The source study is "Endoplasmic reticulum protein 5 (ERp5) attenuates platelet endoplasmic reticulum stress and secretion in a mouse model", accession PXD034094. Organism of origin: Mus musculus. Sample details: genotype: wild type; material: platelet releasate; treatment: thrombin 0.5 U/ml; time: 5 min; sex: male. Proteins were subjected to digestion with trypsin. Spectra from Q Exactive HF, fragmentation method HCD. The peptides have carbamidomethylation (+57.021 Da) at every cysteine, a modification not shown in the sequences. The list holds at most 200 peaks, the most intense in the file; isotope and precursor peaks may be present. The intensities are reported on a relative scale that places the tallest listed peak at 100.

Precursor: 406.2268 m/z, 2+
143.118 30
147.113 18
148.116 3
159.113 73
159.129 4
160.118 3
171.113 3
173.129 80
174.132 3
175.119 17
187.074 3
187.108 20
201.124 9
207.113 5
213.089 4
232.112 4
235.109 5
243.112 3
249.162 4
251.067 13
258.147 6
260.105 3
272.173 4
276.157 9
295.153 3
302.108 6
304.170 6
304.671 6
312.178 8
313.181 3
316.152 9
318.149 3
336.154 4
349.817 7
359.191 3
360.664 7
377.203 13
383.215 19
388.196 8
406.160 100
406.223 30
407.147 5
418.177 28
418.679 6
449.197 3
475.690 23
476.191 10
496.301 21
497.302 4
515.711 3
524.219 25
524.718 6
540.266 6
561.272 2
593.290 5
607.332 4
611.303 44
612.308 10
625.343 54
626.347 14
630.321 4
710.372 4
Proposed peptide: SVELAHR (prob. 0.90)
Elemental formula: C34H58N12O11; Share of listed intensity explained: 34%; From protein: Apolipoprotein B-100 (Apob, E9Q414); Residues: 2360-2366; Taxon: Mus musculus; Residues the ladder does not order: S1-V2
Matched peaks: 159.113 a2, 160.118 a2 iso1, 175.119 y1, 187.108 b2, 295.153 y2-NH3, 304.170 y5-H2O++, 312.178 y2, 313.181 y2 iso1, 316.152 b3, 383.215 y3, 406.223 parent++, 496.301 y4, 497.302 y4 iso1, 607.332 y5-H2O, 625.343 y5, 626.347 y5 iso1